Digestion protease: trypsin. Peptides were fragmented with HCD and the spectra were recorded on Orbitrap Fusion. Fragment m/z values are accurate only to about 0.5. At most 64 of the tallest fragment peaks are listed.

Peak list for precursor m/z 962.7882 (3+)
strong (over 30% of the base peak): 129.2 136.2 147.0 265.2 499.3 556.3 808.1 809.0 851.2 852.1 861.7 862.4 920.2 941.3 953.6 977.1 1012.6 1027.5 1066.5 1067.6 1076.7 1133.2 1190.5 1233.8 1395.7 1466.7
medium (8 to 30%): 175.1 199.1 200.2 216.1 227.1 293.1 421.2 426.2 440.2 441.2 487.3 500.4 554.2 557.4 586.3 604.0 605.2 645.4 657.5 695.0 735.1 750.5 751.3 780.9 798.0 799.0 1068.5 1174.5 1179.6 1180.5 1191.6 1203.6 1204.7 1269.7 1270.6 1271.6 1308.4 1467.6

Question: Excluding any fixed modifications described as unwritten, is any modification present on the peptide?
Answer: No, there is none to report.

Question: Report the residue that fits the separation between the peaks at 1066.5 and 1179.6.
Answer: That is a gap of 113.1, so it matches leucine or isoleucine (L/I) (residue mass 113.1).

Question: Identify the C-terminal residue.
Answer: Lysine, symbol K.

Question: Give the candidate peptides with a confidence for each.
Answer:
  YEQSNLQAASEAQASELTTNGHGPPASK (firm, 99%)

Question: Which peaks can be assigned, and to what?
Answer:
y1-H2O: 129.2
imm(Y): 136.2
y1: 147.0
y2-H2O: 216.1
a2: 265.2
b2: 293.1
b3: 421.2
y5: 499.3
y5 isotope: 500.4
y6: 556.3
y6 isotope: 557.4
b5-NH3: 605.2
y8: 750.5
b15-H2O 2+: 780.9
y16 2+: 798.0
y19 2+: 941.3
y20 2+: 977.1
y21 2+: 1012.6
y11: 1066.5
y22 2+: 1076.7
y23 2+: 1133.2
y12: 1179.6
y12 isotope: 1180.5
y24 2+: 1190.5
b11-H2O: 1203.6
b11-H2O isotope: 1204.7
y25 2+: 1233.8
y14: 1395.7
y15: 1466.7
y15 isotope: 1467.6